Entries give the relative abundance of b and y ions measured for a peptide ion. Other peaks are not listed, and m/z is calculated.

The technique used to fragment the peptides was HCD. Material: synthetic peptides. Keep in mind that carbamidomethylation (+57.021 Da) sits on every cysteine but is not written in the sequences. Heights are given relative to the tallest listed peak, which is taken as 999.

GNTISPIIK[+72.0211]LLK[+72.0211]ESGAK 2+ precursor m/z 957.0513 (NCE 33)
m/z 1640.983 intensité 50 = y14+
m/z 1527.899 intensité 685 = y13+
m/z 1440.867 intensité 999 = y12+
m/z 1343.814 intensité 86 = y11+
m/z 1230.730 intensité 385 = y10+
m/z 1117.646 intensité 543 = y9+
m/z 917.530 intensité 428 = y8+
m/z 804.446 intensité 317 = y7+
m/z 764.453 intensité 43 = y13++
m/z 720.937 intensité 150 = y12++
m/z 691.362 intensité 346 = y6+
m/z 683.372 intensité 38 = b7+
m/z 491.246 intensité 142 = y5+
m/z 473.235 intensité 124 = b5+
m/z 386.203 intensité 53 = b4+
m/z 362.203 intensité 177 = y4+
m/z 275.171 intensité 62 = y3+
m/z 273.119 intensité 620 = b3+
m/z 218.150 intensité 106 = y2+
m/z 172.072 intensité 207 = b2+
m/z 147.113 intensité 132 = y1+

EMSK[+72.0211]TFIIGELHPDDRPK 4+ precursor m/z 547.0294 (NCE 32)
m/z 1389.749 intensité 3 = y12+
m/z 1276.664 intensité 4 = y11+
m/z 1163.580 intensité 54 = y10+
m/z 977.516 intensité 10 = y8+
m/z 893.422 intensité 7 = b15++
m/z 864.432 intensité 118 = y7+
m/z 835.908 intensité 23 = b14++
m/z 819.436 intensité 22 = y14++
m/z 796.355 intensité 97 = b6+
m/z 768.912 intensité 65 = y13++
m/z 727.373 intensité 896 = y6+
m/z 695.378 intensité 302 = y12++
m/z 649.286 intensité 103 = b5+
m/z 638.836 intensité 924 = y11++
m/z 630.321 intensité 72 = y5+
m/z 582.294 intensité 999 = y10++
m/z 553.783 intensité 75 = y9++
m/z 515.294 intensité 184 = y4+
m/z 489.262 intensité 149 = y8++
m/z 432.720 intensité 193 = y7++
m/z 400.267 intensité 46 = y3+
m/z 364.190 intensité 83 = y6++
m/z 325.147 intensité 4 = b5++
m/z 258.150 intensité 77 = y4++
m/z 244.166 intensité 104 = y2+
m/z 147.113 intensité 275 = y1+

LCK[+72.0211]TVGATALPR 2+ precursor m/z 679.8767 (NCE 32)
m/z 1184.634 intensité 2 = b11+
m/z 1085.631 intensité 585 = y10+
m/z 903.460 intensité 1 = b8+
m/z 885.515 intensité 802 = y9+
m/z 802.413 intensité 1 = b7+
m/z 784.468 intensité 520 = y8+
m/z 731.376 intensité 21 = b6+
m/z 685.399 intensité 999 = y7+
m/z 628.378 intensité 169 = y6+
m/z 592.821 intensité 8 = b11++
m/z 557.341 intensité 200 = y5+
m/z 456.293 intensité 80 = y4+
m/z 385.256 intensité 80 = y3+
m/z 272.172 intensité 398 = y2+
m/z 175.119 intensité 291 = y1+

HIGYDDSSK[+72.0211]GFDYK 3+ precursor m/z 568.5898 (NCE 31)
m/z 1394.586 intensité 3 = b12+
m/z 1279.559 intensité 5 = b11+
m/z 1233.527 intensité 1 = y10+
m/z 1132.491 intensité 21 = b10+
m/z 1118.500 intensité 2 = y9+
m/z 1075.469 intensité 18 = b9+
m/z 1003.473 intensité 19 = y8+
m/z 916.441 intensité 156 = y7+
m/z 829.409 intensité 313 = y6+
m/z 788.321 intensité 197 = b7+
m/z 779.328 intensité 14 = b13++
m/z 727.310 intensité 3 = y12++
m/z 701.289 intensité 393 = b6+
m/z 629.293 intensité 999 = y5+
m/z 617.267 intensité 2 = y10++
m/z 586.262 intensité 300 = b5+
m/z 572.271 intensité 151 = y4+
m/z 538.238 intensité 6 = b9++
m/z 502.240 intensité 16 = y8++
m/z 471.235 intensité 182 = b4+
m/z 458.724 intensité 33 = y7++
m/z 425.203 intensité 216 = y3+
m/z 415.208 intensité 133 = y6++
m/z 394.664 intensité 7 = b7++
m/z 351.148 intensité 10 = b6++
m/z 310.176 intensité 894 = y2+
m/z 308.172 intensité 72 = b3+
m/z 293.635 intensité 20 = b5++
m/z 286.639 intensité 15 = y4++
m/z 251.150 intensité 483 = b2+
m/z 147.113 intensité 366 = y1+

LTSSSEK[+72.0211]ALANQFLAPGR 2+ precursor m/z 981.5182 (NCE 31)
m/z 1660.865 intensité 31 = y15+
m/z 1573.833 intensité 12 = y14+
m/z 1357.759 intensité 69 = y12+
m/z 1157.643 intensité 336 = y11+
m/z 1086.605 intensité 226 = y10+
m/z 989.515 intensité 9 = b9+
m/z 973.521 intensité 405 = y9+
m/z 902.484 intensité 124 = y8+
m/z 874.452 intensité 22 = y16++
m/z 788.441 intensité 108 = y7+
m/z 787.420 intensité 18 = y14++
m/z 660.383 intensité 107 = y6+
m/z 605.278 intensité 31 = b6+
m/z 579.325 intensité 20 = y11++
m/z 513.314 intensité 187 = y5+
m/z 495.261 intensité 28 = b9++
m/z 476.235 intensité 74 = b5+
m/z 400.230 intensité 311 = y4+
m/z 389.203 intensité 81 = b4+
m/z 329.193 intensité 999 = y3+
m/z 232.140 intensité 28 = y2+
m/z 215.139 intensité 93 = b2+
m/z 175.119 intensité 338 = y1+

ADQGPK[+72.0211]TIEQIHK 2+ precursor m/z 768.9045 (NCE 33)
m/z 1222.679 intensité 814 = y10+
m/z 1165.658 intensité 643 = y9+
m/z 868.489 intensité 999 = y7+
m/z 767.441 intensité 403 = y6+
m/z 654.357 intensité 394 = y5+
m/z 611.843 intensité 218 = y10++
m/z 583.332 intensité 471 = y9++
m/z 372.151 intensité 163 = b4+
m/z 315.130 intensité 201 = b3+
m/z 284.172 intensité 633 = y2+
m/z 187.071 intensité 129 = b2+
m/z 147.113 intensité 615 = y1+

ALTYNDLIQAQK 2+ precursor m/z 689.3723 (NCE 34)
m/z 1193.616 intensité 542 = y10+
m/z 1092.568 intensité 274 = y9+
m/z 1032.536 intensité 847 = b9+
m/z 929.505 intensité 999 = y8+
m/z 815.462 intensité 318 = y7+
m/z 700.435 intensité 459 = y6+
m/z 587.351 intensité 449 = y5+
m/z 474.267 intensité 561 = y4+
m/z 346.208 intensité 699 = y3+
m/z 286.176 intensité 427 = b3+
m/z 275.171 intensité 442 = y2+
m/z 185.128 intensité 810 = b2+
m/z 147.113 intensité 940 = y1+

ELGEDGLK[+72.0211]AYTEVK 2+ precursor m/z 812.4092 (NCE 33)
m/z 1381.685 intensité 484 = y12+
m/z 1324.663 intensité 98 = y11+
m/z 1195.620 intensité 545 = y10+
m/z 1080.594 intensité 522 = y9+
m/z 1023.572 intensité 104 = y8+
m/z 910.488 intensité 885 = y7+
m/z 710.372 intensité 999 = y6+
m/z 639.335 intensité 572 = y5+
m/z 476.271 intensité 447 = y4+
m/z 455.748 intensité 43 = y7++
m/z 429.198 intensité 45 = b4+
m/z 375.224 intensité 158 = y3+
m/z 300.155 intensité 175 = b3+
m/z 246.181 intensité 380 = y2+
m/z 243.134 intensité 199 = b2+
m/z 147.113 intensité 366 = y1+